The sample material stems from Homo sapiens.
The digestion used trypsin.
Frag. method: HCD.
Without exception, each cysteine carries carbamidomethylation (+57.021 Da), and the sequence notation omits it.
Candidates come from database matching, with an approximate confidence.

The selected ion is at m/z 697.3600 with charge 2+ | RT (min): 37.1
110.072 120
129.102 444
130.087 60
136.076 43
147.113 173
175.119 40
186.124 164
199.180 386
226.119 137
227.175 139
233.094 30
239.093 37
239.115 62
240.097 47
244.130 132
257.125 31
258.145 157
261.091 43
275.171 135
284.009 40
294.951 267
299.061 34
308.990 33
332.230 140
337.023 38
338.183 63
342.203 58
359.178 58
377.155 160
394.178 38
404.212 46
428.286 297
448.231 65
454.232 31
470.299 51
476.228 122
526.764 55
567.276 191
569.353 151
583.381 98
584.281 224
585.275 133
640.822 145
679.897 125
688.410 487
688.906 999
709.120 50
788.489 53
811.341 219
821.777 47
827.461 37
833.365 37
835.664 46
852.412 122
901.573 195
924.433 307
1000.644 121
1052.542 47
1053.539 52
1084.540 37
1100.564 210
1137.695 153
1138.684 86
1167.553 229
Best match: ILDKLEDYQ[Deamidated]QK
Confidence: 85%
Mods: deamidation on Q9 | Elemental formula: C62H100N14O22 | Error: -5.9 ppm | Protein match: Nuclear pore complex protein Nup160 (NUP160, Q12769) | Taxon: Homo sapiens
Fragment ions:
147.11  y1
275.17  y2
404.21  y3
567.28  y4
811.34  y6
924.43  y7
526.76  y8^2
1167.55  y9
584.28  y9^2
640.82  y10^2
227.18  b2
342.20  b3
470.30  b4
583.38  b5
827.46  b7
129.10  y1-18
130.09  y1-17
258.15  y2-17
199.18  a2
136.08  imm Y